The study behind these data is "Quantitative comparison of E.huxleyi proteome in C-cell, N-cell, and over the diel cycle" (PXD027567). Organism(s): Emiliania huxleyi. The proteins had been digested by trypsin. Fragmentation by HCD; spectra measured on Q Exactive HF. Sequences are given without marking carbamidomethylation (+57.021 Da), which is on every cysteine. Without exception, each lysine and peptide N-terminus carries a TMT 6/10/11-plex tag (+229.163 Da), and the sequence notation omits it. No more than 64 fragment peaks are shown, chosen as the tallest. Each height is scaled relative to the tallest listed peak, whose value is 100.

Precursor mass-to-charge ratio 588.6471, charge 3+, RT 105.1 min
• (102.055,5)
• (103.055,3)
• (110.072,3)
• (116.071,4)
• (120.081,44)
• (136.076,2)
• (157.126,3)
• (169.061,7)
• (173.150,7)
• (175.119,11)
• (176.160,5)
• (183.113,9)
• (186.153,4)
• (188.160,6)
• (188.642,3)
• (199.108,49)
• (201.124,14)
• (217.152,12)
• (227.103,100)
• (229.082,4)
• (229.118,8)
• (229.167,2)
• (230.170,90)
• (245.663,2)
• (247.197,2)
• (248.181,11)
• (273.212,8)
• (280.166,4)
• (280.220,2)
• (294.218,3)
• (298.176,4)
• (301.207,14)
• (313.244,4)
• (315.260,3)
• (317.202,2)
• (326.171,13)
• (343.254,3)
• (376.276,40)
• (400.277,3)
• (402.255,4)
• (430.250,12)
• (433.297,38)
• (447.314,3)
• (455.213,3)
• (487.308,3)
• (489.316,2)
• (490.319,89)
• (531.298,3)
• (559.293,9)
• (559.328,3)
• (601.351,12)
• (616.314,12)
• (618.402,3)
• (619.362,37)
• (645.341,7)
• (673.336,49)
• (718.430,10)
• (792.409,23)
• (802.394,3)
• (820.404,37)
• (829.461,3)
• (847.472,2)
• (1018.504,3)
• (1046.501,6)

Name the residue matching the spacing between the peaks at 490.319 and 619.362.
The gap equals 129.043 and corresponds to glutamate (E), which has a residue mass of 129.043.

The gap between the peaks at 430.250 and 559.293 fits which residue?
With a residue mass of 129.043, glutamate (E) matches the gap of 129.043.

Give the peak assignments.
376.276 (y1) | 188.642 (y1 2+) | 433.297 (y2) | 217.152 (y2 2+) | 490.319 (y3) | 245.663 (y3 2+) | 619.362 (y4) | 718.430 (y5) | 847.472 (y6) | 301.207 (b1) | 430.250 (b2) | 559.293 (b3) | 616.314 (b4) | 673.336 (b5) | 820.404 (b6) | 1046.501 (b8) | 601.351 (y4-H2O) | 829.461 (y6-H2O) | 802.394 (b6-H2O) | 273.212 (a1) | 402.255 (a2) | 531.298 (a3) | 645.341 (a5) | 792.409 (a6) | 1018.504 (a8) | 199.108 (internal-PE-CO) | 201.124 (internal-EV-CO) | 227.103 (internal-PE) | 229.118 (internal-EV) | 326.171 (internal-PEV) | 455.213 (internal-PEVE) | 102.055 (immonium E) | 120.081 (immonium F) | 230.170 (intact tag)

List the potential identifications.
AEEGGFPEVEGGK, near certain

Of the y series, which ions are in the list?
y1, y2, y3, y4, y5 and y6.

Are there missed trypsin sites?
No.